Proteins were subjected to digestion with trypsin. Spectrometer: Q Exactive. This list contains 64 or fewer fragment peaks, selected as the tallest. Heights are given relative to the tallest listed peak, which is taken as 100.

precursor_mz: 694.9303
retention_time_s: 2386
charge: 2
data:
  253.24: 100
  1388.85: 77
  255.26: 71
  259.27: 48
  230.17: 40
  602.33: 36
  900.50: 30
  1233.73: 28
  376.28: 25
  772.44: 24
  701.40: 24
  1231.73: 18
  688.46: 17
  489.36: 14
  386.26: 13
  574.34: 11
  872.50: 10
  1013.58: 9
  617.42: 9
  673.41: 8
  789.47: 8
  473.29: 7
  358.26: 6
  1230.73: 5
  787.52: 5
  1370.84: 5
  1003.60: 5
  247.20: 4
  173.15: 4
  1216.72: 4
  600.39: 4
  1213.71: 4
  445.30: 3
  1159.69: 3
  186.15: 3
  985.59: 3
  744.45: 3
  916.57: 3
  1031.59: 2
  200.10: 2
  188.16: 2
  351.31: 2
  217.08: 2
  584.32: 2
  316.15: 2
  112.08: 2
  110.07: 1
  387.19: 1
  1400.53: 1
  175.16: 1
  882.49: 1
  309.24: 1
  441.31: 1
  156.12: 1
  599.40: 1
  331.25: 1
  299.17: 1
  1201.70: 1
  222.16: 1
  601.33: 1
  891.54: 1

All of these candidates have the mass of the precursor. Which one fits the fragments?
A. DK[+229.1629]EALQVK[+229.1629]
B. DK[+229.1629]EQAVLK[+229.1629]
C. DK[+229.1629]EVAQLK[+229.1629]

C. Ion matches (b and y): 6 for A, 8 for B and 12 for C.

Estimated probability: 98%
Peaks accounted for:
* 376.28 = y1
* 489.36 = y2
* 617.42 = y3
* 688.46 = y4
* 787.52 = y5
* 916.57 = y6
* 473.29 = b2
* 602.33 = b3
* 701.40 = b4
* 772.44 = b5
* 900.50 = b6
* 1013.58 = b7
* 358.26 = y1-H2O
* 599.40 = y3-H2O
* 600.39 = y3-NH3
* 584.32 = b3-H2O
* 882.49 = b6-H2O
* 445.30 = a2
* 574.34 = a3
* 673.41 = a4
* 744.45 = a5
* 872.50 = a6
* 985.59 = a7
* 1388.85 = precursor
* 299.17 = VAQ internal
* 230.17 = intact tag